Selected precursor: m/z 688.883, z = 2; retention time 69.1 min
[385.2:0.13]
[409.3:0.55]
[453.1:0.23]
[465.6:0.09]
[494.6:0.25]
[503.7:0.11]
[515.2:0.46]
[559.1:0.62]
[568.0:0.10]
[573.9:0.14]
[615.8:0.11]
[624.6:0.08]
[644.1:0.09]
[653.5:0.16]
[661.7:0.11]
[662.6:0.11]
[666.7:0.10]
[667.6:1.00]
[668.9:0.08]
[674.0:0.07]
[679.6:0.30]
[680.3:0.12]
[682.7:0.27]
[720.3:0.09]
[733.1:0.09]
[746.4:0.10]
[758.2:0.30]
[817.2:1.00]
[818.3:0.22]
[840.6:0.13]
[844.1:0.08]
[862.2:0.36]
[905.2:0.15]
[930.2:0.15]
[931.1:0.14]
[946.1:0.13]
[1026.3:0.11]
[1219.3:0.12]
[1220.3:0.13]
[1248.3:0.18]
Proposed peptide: (tmt)-GLDETVSIASR
Probability correct: 0.90
Other candidates: n/a
Modified residues: a TMT 6/10/11-plex tag on the N-terminus
Formula: C55[13C]4H102N15[15N]O21
Bond coverage: 2 of 10
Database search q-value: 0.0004
Source protein: Msx2-interacting protein (Spen, Q62504)
Position in protein: 90-100
Taxon: Mus musculus
Fragment annotation: 733.1 y7; 862.2 y8 +E; 515.2 b3 +(tmt)-GLD; 644.1 b4 +E; 1026.3 b8-H2O; 844.1 b6 or y8-H2O; 679.6 precursor-H2O^2

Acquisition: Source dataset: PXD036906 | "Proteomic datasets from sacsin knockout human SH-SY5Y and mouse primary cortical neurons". The sample is from Mus musculus. The proteins had been digested by trypsin. Method used for fragmentation: CID. Fragment tolerance: 0.5 m/z.